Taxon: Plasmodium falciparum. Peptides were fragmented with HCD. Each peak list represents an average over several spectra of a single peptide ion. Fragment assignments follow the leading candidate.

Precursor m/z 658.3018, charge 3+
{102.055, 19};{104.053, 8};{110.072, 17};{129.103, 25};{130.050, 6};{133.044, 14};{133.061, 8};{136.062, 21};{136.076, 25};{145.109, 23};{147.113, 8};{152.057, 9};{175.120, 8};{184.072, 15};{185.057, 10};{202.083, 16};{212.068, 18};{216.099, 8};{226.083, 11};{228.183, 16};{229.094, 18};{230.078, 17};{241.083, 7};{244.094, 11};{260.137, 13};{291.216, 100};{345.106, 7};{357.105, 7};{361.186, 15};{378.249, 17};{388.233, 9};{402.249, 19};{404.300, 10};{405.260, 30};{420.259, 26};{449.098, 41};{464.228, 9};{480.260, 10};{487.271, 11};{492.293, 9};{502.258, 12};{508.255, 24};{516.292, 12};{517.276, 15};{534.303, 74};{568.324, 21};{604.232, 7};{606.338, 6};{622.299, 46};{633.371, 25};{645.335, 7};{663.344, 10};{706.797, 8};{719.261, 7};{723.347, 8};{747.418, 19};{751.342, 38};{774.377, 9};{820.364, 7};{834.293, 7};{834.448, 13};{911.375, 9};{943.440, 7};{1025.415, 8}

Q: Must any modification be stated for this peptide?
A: Yes, an iTRAQ 4-plex tag on the N-terminus, carbamidomethylation on C6 and an iTRAQ 4-plex tag on K14.

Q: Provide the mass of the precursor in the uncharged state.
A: Taking the proton mass 1.00728 off the m/z and then multiplying by 3 gives 1971.884 Da.

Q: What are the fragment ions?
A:
  291.216 y1
  420.259 y2
  534.303 y3
  633.371 y4
  747.418 y5
  834.448 y6
  260.137 b1
  361.186 b2
  508.255 b3
  622.299 b4
  751.342 b5
  911.375 b6
  1025.415 b7
  402.249 y2-H2O
  516.292 y3-H2O
  517.276 y3-NH3
  480.260 a3
  723.347 a5
  184.072 NS-H2O internal
  202.083 NS internal
  216.099 NE-CO internal
  226.083 NE-H2O internal
  229.094 NN internal
  244.094 NE internal
  102.055 immonium E
  133.044 immonium C(cam)
  145.109 whole tag

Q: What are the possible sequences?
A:
* (itraq4)-DTFNEC(cam)NNSNVNEK(itraq4) | almost certain

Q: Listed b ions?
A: b1, b2, b3, b4, b5, b6 and b7.